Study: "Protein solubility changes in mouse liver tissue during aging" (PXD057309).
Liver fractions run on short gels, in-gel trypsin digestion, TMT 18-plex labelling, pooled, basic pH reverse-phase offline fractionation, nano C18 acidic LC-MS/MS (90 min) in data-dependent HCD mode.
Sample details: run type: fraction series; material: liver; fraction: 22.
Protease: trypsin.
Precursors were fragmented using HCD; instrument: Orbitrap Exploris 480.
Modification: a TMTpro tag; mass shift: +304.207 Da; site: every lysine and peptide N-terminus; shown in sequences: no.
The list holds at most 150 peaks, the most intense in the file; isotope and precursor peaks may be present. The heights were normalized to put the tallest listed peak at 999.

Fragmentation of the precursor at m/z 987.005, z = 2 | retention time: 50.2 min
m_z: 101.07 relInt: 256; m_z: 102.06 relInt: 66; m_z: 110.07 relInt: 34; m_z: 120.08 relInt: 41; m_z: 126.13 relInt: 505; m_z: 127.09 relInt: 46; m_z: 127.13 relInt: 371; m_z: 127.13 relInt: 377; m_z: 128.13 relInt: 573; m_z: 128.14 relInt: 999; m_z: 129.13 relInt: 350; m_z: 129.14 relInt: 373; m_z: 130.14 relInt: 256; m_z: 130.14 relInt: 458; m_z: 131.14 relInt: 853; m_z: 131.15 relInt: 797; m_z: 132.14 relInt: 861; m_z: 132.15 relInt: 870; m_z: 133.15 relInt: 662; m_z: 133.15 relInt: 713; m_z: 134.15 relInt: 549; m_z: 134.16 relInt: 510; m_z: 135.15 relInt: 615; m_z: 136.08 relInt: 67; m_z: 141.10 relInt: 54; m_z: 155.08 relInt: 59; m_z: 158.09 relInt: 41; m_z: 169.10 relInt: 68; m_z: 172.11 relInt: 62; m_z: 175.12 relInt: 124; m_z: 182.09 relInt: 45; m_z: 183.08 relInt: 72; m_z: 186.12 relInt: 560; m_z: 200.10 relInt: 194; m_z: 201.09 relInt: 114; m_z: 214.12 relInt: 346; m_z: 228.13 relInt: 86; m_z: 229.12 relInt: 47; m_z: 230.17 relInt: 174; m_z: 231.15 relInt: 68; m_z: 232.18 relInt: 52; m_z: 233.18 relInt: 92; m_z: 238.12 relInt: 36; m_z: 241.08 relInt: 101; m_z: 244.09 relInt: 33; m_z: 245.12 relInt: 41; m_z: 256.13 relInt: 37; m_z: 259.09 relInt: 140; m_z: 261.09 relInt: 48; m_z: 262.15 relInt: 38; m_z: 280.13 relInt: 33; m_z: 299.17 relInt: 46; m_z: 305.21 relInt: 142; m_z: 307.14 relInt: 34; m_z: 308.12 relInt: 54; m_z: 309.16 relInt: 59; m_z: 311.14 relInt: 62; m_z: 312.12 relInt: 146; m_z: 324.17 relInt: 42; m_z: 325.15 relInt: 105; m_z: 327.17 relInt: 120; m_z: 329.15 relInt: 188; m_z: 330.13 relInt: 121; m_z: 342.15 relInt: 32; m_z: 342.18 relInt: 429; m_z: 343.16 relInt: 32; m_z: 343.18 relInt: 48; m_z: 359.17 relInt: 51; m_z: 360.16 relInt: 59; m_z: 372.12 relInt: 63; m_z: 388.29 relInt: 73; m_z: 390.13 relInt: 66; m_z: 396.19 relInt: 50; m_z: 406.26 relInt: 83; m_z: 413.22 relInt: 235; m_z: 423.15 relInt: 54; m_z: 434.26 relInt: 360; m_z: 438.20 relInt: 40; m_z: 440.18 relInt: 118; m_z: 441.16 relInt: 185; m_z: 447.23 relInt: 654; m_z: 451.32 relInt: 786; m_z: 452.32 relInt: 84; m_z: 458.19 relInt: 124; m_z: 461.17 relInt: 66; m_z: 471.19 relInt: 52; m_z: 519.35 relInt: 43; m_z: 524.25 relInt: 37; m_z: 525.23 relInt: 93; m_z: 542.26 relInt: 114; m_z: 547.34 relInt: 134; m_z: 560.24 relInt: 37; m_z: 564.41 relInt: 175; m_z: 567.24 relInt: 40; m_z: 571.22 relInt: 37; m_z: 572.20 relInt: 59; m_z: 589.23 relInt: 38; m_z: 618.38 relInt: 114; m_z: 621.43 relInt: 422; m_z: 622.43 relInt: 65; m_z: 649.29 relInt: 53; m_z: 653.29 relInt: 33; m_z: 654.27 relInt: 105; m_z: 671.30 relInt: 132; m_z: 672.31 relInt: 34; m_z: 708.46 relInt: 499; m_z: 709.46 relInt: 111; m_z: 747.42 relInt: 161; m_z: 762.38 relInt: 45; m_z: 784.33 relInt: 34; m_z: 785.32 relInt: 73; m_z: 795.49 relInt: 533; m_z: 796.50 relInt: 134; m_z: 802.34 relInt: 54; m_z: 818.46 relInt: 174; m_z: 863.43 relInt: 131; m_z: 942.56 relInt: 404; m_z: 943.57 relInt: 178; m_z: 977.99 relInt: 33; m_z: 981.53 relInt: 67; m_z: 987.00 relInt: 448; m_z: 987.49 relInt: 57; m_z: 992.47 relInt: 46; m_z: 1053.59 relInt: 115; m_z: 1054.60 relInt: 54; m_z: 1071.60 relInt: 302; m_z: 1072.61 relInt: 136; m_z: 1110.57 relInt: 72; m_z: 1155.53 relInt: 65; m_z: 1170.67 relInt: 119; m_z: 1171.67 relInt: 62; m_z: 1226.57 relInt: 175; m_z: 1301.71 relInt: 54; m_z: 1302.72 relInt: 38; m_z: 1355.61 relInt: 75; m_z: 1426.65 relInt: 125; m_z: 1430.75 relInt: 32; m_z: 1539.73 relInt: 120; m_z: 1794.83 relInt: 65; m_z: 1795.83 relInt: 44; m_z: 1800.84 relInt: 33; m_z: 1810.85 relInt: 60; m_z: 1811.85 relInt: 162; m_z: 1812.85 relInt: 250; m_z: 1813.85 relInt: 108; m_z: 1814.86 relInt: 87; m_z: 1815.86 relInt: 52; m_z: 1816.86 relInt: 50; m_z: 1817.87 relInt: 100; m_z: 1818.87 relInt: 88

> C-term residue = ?
Arginine, symbol R.

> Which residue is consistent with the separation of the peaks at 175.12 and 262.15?
A gap of 87.03 fits serine (S), residue mass 87.03.

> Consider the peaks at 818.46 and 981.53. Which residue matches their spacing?
Observed 163.07, residue mass 163.06, matched to tyrosine (Y).

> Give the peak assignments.
mz,ion
102.06,immonium E
126.13,reporter
127.13,reporter
127.13,reporter
128.13,reporter
128.14,reporter
129.13,reporter
129.14,reporter
130.14,reporter
130.14,reporter
131.14,reporter
131.15,reporter
132.14,reporter
132.15,reporter
133.15,reporter
133.15,reporter
134.15,reporter
134.16,reporter
135.15,reporter
136.08,immonium Y
158.09,y1-17
175.12,y1
245.12,y2-17
262.15,y2
305.21,intact tag
359.17,y3-17
406.26,a1
434.26,b1
447.23,y4
519.35,a2
547.34,b2
618.38,b3
649.29,y6
747.42,b4
762.38,y7
818.46,b5
863.43,y8
977.99,parent-18(2+)
981.53,b6
987.00,parent(2+)
987.49,parent(2+) iso1
992.47,y9
1110.57,b7
1155.53,y10
1226.57,y11
1355.61,y12
1426.65,y13
1539.73,y14

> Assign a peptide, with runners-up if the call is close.
EIAEAYETLSDANSR
Estimated confidence: fairly high, 90%
Close rivals: none

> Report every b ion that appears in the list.
b1, b2, b3, b4, b5, b6 and b7.

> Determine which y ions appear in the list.
y1, y2, y4, y6, y7, y8, y9, y10, y11, y12, y13 and y14.

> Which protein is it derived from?
DnaJ homolog subfamily B member 9 (Dnajb9, Q9QYI6), residues 69 to 83.

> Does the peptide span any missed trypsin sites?
None present.